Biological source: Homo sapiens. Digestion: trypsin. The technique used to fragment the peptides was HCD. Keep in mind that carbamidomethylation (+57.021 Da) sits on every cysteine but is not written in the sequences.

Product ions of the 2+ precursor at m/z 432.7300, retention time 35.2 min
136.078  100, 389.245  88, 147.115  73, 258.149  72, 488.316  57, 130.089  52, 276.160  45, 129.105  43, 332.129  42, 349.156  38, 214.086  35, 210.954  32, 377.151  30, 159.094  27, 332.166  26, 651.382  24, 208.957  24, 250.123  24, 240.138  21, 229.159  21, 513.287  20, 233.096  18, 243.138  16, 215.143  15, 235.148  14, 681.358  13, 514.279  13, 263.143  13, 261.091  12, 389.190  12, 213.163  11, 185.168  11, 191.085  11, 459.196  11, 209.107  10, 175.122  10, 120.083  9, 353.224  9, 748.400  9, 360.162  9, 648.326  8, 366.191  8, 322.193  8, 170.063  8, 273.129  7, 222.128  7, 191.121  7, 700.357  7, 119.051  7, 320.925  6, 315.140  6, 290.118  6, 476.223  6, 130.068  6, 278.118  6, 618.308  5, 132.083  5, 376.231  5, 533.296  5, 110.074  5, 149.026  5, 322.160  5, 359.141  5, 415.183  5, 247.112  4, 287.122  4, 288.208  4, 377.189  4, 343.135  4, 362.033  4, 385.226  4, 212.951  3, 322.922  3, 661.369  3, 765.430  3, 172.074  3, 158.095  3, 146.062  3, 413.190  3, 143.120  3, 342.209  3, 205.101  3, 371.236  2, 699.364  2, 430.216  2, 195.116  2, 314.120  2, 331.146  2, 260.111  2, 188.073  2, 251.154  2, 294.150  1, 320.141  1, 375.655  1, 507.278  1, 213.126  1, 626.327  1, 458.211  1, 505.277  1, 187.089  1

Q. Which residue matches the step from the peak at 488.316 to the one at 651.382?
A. They sit 163.066 apart, and that matches tyrosine (Y) (residue mass 163.063).

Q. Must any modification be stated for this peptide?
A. Yes, it bears acetylation on the N-terminus.

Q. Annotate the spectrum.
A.
- 136.08: Imm-Y
- 389.25: y3
- 147.12: y1
- 258.15: y2-H2O
- 488.32: y4
- 130.09: y1-NH3
- 276.16: y2
- 129.11: y1-H2O
- 349.16: a3
- 214.09: b2
- 377.15: b3
- 651.38: y5
- 250.12: int(NY-CO)
- 243.14: int(LE)
- 215.14: int(LE-CO)
- 235.15: int(YV-CO)
- 263.14: int(YV)
- 213.16: int(VL)
- 185.17: int(VL-CO)
- 459.20: b4-NH3
- 748.40: y6-NH3
- 476.22: b4
- 278.12: int(NY)
- 376.23: int(YVL)
- 359.14: b3-H2O
- 377.19: int(NYV)
- 765.43: y6
- 342.21: int(VLE)
- 371.24: y3-H2O
- 458.21: b4-H2O
- 505.28: int(YVLE)

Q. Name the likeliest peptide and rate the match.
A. (+42.01)-GNYVLEK
Conf.: 99%

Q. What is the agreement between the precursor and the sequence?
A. The error is +7.6 ppm, given a calculated m/z of 432.7267.